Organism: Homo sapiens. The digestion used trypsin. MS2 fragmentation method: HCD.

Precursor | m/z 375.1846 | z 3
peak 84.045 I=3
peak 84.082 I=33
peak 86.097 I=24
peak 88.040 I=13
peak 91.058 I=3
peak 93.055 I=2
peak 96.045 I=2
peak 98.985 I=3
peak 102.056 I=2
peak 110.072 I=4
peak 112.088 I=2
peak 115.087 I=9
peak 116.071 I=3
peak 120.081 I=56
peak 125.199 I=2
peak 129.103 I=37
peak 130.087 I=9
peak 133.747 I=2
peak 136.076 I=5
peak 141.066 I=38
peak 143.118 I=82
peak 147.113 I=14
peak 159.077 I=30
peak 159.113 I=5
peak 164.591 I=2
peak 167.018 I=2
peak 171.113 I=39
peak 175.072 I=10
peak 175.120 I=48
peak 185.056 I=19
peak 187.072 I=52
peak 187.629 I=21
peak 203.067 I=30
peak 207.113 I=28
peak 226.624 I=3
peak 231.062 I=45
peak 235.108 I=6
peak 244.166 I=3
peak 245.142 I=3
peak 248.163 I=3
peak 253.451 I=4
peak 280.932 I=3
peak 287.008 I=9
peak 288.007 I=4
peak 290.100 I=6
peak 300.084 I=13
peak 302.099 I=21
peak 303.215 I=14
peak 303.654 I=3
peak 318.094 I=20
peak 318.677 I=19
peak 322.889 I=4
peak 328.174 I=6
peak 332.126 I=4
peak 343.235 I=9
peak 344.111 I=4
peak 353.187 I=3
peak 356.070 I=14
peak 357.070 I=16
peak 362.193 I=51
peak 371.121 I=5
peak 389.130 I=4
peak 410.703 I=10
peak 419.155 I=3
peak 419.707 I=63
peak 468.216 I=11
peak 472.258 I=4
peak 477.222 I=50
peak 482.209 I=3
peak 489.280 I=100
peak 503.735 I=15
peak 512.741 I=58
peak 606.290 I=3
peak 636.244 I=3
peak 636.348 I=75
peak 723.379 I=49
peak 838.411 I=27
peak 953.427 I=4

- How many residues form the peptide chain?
  Number of residues: 10.

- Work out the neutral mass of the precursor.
  Mass (neutral) 1122.532 Da, computed as (m/z − 1.00728) × 3.

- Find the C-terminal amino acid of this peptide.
  R (arginine).

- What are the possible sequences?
  #1 VADN[Deamidated]SFDAKR (near certain)

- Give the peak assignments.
  Imm-K-NH3 84.08; Imm-D 88.04; Imm-R-NH3 112.09; Imm-F 120.08; a2 143.12; int. AD-CO 159.08; b2 171.11; int. N[Deamidated]S-CO 175.07; y1 175.12; int. N[Deamidated]S-H2O 185.06; int. AD 187.07; y3++ 187.63; int. N[Deamidated]S 203.07; int. SF-CO 207.11; int. DN[Deamidated] 231.06; int. SF 235.11; y4++ 245.14; int. DN[Deamidated]S-H2O 300.08; int. ADN[Deamidated] 302.10; y2 303.22; int. DN[Deamidated]S 318.09; y5++ 318.68; y6-H2O++ 353.19; y6++ 362.19; int. ADN[Deamidated]S 389.13; y7-H2O++ 410.70; y7++ 419.71; y8-H2O++ 468.22; y4-NH3 472.26; y8++ 477.22; y4 489.28; y9-H2O++ 503.74; y9++ 512.74; y5 636.35; y6 723.38; y7 838.41; y8 953.43

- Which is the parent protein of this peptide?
  Nucleolar and coiled-body phosphoprotein 1 (NOLC1, Q14978), residues 639 to 648.